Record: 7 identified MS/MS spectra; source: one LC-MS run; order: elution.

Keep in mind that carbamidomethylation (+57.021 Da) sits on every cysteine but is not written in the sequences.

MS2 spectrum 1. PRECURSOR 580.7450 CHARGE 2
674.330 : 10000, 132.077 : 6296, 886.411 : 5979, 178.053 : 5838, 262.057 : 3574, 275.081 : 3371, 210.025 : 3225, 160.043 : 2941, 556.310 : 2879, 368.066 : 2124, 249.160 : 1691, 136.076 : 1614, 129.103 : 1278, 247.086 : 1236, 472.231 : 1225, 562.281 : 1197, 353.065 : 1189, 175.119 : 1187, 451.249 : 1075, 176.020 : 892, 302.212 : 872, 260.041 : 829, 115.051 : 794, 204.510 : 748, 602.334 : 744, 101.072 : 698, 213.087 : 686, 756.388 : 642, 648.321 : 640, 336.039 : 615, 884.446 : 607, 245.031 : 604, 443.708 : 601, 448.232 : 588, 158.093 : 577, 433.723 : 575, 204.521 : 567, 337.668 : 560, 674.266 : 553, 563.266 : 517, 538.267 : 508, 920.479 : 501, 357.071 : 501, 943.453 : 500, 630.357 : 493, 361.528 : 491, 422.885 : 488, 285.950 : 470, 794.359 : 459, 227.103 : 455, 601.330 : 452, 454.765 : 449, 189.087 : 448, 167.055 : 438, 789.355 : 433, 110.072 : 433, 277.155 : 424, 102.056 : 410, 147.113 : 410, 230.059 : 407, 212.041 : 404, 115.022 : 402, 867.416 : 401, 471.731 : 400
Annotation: 175.119 is y1, 448.232 is y3, 674.330 is y5, 337.668 is y5++, 789.355 is y6, 886.411 is y7, 443.708 is y7++, 275.081 is b2, 158.093 is y1-NH3, 247.086 is a2, 102.056 is imm(E)
ID: NCPDPELCR
Conf.: near certain, 99%
Calculated mass: 1159.4750 Da; Matched intensity: 30%; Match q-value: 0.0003; Source protein: Zinc finger protein 174 (ZNF174, Q15697)

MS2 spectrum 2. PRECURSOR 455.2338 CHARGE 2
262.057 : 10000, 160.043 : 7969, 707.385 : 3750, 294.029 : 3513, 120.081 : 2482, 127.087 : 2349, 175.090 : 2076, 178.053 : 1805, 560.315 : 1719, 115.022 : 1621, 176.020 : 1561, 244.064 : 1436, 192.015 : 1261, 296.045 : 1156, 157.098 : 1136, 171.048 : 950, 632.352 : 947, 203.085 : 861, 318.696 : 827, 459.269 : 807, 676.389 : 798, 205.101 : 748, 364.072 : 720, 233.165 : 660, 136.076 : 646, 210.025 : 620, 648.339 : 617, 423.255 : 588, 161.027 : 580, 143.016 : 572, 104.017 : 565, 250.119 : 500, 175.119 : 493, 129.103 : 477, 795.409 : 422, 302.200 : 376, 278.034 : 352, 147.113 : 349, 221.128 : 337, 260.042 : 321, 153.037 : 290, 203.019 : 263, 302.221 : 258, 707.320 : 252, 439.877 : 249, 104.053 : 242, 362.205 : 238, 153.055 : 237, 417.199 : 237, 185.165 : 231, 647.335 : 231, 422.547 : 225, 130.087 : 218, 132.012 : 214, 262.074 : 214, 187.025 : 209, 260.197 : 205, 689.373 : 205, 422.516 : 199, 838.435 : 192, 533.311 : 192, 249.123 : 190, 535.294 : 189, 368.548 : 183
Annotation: 175.119 is y1, 459.269 is y4, 560.315 is y5, 707.385 is y6, 203.085 is b2, 689.373 is y6-H2O, 175.090 is a2, 104.053 is imm(M), 120.081 is imm(F)
ID: AMFTNGLR
Conf.: near certain, 99%
Calculated mass: 908.4538 Da; Matched intensity: 20%; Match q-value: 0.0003; Source protein: Kelch-like ECH-associated protein 1 (KEAP1, Q14145)

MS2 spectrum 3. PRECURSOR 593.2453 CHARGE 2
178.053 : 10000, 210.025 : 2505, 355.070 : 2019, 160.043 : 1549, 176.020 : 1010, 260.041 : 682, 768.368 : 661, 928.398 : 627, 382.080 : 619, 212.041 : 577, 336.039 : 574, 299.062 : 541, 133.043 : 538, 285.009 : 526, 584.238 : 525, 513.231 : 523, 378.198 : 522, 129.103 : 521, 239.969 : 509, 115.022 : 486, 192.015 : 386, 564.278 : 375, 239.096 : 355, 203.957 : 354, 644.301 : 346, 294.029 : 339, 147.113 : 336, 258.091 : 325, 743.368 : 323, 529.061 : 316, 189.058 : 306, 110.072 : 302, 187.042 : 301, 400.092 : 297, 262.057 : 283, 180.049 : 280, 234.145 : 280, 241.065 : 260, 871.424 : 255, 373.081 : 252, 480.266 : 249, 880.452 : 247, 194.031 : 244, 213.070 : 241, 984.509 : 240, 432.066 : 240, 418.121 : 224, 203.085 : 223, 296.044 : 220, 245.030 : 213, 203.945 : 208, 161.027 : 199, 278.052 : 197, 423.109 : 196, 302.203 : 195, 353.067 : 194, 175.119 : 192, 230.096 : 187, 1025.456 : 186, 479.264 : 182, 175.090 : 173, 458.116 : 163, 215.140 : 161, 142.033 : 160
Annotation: 147.113 is y1, 234.145 is y2, 378.198 is y4, 564.278 is y5, 768.368 is y7, 928.398 is y8, 1025.456 is y9, 513.231 is y9++, 258.091 is b2, 418.121 is b3, 129.103 is y1-H2O, 133.043 is a1, 230.096 is a2, 584.238 is precursor-H2O++
ID: CPCGFWGSSK
Conf.: very likely, 90%
Calculated mass: 1184.4743 Da; Matched intensity: 16%; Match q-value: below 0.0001; Source protein: AN1-type zinc finger protein 3 (ZFAND3, Q9H8U3)

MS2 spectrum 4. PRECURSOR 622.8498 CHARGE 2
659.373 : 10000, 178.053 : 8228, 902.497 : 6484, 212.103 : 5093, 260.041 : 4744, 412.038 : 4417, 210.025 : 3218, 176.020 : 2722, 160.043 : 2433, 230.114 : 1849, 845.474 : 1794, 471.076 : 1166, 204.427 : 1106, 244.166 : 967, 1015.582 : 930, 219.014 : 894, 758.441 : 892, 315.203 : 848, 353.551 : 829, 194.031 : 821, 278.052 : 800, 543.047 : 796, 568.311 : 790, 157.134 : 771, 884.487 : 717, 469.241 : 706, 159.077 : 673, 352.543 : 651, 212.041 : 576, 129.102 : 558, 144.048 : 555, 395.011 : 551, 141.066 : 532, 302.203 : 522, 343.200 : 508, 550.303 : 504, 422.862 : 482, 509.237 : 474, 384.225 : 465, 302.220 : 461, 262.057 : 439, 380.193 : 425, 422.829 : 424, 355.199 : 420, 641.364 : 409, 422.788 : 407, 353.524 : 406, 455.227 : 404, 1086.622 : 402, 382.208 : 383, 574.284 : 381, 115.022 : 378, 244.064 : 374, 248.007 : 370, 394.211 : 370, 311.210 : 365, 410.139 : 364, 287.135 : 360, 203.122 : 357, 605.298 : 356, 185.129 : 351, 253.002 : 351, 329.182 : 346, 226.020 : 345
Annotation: 659.373 is y7, 758.441 is y8, 845.474 is y9, 902.497 is y10, 1015.582 is y11, 1086.622 is y12, 159.077 is b2, 230.114 is b3, 343.200 is b4, 129.102 is y1-H2O, 641.364 is y7-H2O, 884.487 is y10-H2O, 141.066 is b2-H2O, 212.103 is b3-H2O, 382.208 is b5-H2O, 469.241 is b6-H2O, 568.311 is b7-H2O, 315.203 is a4, 329.182 is internal-ALGS
ID: GTALGSVPGGSITK
Conf.: very likely, 90%
Calculated mass: 1243.6772 Da; Matched intensity: 42%; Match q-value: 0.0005; Source protein: Nuclear receptor corepressor 2 (NCOR2, Q9Y618)

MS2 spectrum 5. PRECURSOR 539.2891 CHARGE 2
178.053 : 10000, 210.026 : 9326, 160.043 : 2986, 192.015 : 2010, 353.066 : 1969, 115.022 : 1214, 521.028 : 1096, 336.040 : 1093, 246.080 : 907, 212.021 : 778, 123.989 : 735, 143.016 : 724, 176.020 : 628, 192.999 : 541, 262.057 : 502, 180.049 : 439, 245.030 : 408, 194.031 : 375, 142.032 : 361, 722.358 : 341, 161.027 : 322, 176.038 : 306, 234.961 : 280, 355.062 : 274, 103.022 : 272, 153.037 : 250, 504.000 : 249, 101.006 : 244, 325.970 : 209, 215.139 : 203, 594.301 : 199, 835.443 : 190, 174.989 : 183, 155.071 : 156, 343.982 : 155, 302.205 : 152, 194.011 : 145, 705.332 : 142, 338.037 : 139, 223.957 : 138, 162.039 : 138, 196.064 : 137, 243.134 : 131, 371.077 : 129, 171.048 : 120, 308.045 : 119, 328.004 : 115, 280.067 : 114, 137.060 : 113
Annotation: 594.301 is y5, 722.358 is y6, 835.443 is y7, 243.134 is b2, 705.332 is y6-NH3, 215.139 is a2
ID: ELIQNGFTR
Conf.: very likely, 90%
Calculated mass: 1076.5615 Da; Matched intensity: 3%; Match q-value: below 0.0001; Source protein: CDK2-associated and cullin domain-containing protein 1 (CACUL1, Q86Y37)

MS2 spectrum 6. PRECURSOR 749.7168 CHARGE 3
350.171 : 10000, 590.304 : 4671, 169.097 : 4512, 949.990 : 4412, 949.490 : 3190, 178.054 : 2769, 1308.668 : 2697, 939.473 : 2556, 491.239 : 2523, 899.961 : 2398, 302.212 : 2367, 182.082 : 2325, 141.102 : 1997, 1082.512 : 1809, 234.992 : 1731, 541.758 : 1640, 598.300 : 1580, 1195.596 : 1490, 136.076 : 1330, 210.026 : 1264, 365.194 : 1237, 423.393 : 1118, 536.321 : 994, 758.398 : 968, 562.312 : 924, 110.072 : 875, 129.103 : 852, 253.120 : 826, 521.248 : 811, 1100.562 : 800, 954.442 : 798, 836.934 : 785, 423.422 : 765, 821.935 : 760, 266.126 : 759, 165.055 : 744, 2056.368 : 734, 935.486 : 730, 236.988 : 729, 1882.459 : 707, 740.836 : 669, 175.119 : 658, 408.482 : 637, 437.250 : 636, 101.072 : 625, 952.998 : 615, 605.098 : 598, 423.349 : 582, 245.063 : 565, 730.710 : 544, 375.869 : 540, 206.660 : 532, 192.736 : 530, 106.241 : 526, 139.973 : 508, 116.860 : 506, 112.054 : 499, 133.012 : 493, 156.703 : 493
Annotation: 182.082 is y1, 253.120 is y2, 350.171 is y3, 939.473 is y8, 437.250 is b4, 536.321 is b5, 954.442 is b9, 1082.512 is b10, 541.758 is b10++, 1195.596 is b11, 598.300 is b11++, 1308.668 is b12, 899.961 is b16++, 949.490 is b17++, 758.398 is b14-H2O++, 141.102 is internal-PA-CO, 169.097 is internal-PA, 266.126 is internal-QH, 365.194 is internal-HQV, 491.239 is internal-PQHQ, 590.304 is internal-PQHQV, 101.072 is imm(Q), 110.072 is imm(H), 136.076 is imm(Y), 949.990 is b17++ iso1
ID: VLSHVNSGCQLLPQHQVPAY
Conf.: near certain, 99%
Calculated mass: 2246.1266 Da; Matched intensity: 67%; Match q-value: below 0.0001; Source protein: Transcription factor JunD (JUND, P17535)

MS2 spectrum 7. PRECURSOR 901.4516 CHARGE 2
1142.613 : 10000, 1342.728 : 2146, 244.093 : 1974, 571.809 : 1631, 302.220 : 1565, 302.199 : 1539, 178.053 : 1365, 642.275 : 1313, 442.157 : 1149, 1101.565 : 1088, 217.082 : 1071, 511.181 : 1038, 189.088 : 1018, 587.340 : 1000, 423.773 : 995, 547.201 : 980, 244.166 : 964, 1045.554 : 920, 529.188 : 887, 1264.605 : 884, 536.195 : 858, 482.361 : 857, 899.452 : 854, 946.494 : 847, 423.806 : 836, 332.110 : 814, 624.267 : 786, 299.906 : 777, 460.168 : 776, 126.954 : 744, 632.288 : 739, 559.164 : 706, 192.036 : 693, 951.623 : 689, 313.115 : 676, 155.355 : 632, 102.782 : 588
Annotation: 244.166 is y2, 587.340 is y5, 946.494 is y8, 1045.554 is y9, 1142.613 is y10, 571.809 is y10++, 1342.728 is y12, 217.082 is b2, 332.110 is b3, 460.168 is b5, 547.201 is b6, 442.157 is b5-H2O, 529.188 is b6-H2O, 642.275 is b7-H2O, 189.088 is a2, 244.093 is internal-DGA
ID: SEDGASLPVMDLTELPK
Conf.: near certain, 99%
Calculated mass: 1800.8815 Da; Matched intensity: 59%; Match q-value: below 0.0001; Source protein: BRCA1-associated protein (BRAP, Q7Z569)

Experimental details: Source species: Homo sapiens. Conditions of this sample: strain: NB4; material: cells; extract: neutravidin pulldown of biotinylated proteins; method: BioID, label-free DDA, Q Exactive HF-X. Protease used: trypsin. The fragments were produced by HCD.